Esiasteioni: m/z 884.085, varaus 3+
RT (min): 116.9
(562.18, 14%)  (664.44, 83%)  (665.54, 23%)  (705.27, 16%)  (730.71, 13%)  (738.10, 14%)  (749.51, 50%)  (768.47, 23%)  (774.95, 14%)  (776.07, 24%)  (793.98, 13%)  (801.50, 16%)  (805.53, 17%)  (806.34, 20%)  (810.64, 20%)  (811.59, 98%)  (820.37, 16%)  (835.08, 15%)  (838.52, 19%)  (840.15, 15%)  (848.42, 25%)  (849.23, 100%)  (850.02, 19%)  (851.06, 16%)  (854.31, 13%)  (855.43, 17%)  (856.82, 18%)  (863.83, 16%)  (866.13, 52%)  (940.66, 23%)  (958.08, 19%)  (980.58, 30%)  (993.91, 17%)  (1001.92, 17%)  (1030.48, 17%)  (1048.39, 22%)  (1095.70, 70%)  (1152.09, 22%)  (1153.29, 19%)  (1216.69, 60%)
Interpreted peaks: 664.44 [b3]; 665.54 [b3 13C]; 749.51 [b10(2+)]; 848.42 [y7-NH3 or a5]; 958.08 [b13(2+)]; 1095.70 [b15(2+)]; 1152.09 [b16(2+)]; 1216.69 [b17(2+)]
Putative peptide: (+304.21)-FLVPDM(+15.99)MDDIC(+57.02)QEQFLELS
Estimated confidence: doubtful
Not ruled out: (+304.21)-FLVPDMM(+15.99)DDIC(+57.02)QEQFLELS (doubtful)
Precursor neutral mass: 2649.233 Da

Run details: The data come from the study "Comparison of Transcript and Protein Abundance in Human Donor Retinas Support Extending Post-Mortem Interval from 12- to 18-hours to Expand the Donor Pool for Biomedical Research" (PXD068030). Derived from Homo sapiens. Sample details: material: retina (macular punch inferior to fovea); mixed in multiplex: post-mortem interval 12 h and 18 h, 7 donors; fraction: high pH fraction 25% acetonitrile. Enzymatic digestion was performed using trypsin. Note that the data were acquired on Orbitrap Eclipse with CID fragmentation. Fragment tolerance: 0.5 m/z.